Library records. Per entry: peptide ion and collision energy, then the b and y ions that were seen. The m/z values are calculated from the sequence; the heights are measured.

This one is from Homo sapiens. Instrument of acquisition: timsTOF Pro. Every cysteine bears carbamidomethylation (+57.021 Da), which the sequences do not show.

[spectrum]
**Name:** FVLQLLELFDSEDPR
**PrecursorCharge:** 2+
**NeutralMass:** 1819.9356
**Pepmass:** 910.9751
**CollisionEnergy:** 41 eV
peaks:
272.172 | 100% "y2"
360.228 | 53% "b3"
488.287 | 51% "b4"
516.241 | 38% "y4"
601.371 | 51% "b5"
603.273 | 38% "y5"
714.455 | 52% "b6"
718.300 | 24% "y6"
843.497 | 28% "b7"
865.369 | 28% "y7"
956.582 | 23% "b8"
978.453 | 28% "y8"
1107.495 | 28% "y9"
1218.677 | 38% "b10"
1220.579 | 26% "y10"
1305.709 | 23% "b11"
1333.663 | 11% "y11"
1461.722 | 13% "y12"

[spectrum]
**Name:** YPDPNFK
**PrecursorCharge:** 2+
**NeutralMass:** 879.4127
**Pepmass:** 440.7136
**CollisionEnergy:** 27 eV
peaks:
294.181 | 59% "y2"
505.277 | 91% "y4"
620.304 | 100% "y5"
717.357 | 47% "y6"
734.314 | 97% "b6"

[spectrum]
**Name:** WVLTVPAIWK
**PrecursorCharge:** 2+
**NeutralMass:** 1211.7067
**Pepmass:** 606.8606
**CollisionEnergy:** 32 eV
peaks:
286.155 | 37% "b2"
333.192 | 48% "y2"
399.239 | 57% "b3"
446.276 | 59% "y3"
517.313 | 27% "y4"
614.366 | 92% "y5"
713.434 | 39% "y6"
814.482 | 84% "y7"
927.566 | 100% "y8"
1026.635 | 41% "y9"